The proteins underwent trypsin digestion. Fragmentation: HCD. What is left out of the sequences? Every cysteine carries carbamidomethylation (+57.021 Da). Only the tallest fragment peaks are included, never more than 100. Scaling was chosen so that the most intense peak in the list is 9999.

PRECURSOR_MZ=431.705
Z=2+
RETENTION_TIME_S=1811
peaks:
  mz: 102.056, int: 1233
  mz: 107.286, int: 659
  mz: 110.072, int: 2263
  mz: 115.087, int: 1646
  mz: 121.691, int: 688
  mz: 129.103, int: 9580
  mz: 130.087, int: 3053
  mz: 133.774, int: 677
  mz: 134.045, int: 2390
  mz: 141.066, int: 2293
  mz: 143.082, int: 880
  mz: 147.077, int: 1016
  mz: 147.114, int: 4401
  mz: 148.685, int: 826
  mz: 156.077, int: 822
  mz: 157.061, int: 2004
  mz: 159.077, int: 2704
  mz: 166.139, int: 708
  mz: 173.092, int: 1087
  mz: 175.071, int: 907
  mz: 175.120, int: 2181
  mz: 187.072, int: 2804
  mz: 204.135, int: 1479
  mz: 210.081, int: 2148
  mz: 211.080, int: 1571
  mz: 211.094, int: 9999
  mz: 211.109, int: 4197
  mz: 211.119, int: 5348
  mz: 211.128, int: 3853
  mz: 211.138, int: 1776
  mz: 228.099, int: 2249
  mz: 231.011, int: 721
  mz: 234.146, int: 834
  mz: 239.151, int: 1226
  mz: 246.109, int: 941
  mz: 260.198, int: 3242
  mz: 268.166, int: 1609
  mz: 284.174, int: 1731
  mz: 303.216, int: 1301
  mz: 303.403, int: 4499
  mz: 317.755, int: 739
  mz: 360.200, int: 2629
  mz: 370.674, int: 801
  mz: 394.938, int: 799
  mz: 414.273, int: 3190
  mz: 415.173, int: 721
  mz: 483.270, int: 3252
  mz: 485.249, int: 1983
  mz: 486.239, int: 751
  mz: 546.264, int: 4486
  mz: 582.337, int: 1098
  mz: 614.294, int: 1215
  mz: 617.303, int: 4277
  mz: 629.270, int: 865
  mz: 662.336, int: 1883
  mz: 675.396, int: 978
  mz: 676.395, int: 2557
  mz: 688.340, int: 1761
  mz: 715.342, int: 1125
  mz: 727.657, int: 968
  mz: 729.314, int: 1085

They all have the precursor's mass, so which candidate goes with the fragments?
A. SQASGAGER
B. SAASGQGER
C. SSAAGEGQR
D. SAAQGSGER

The answer is SSAAGEGQR, option C. Ion types: b and y; matched: 1 for A, 3 for B, 7 for C and 2 for D.

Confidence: confident, 99%
Annotation:
- y1, 175.120
- y3, 360.200
- y5, 546.264
- y6, 617.303
- y7, 688.340
- b2, 175.071
- b3, 246.109
- b2-H2O, 157.061
- b3-H2O, 228.099
- a2, 147.077
- imm E, 102.056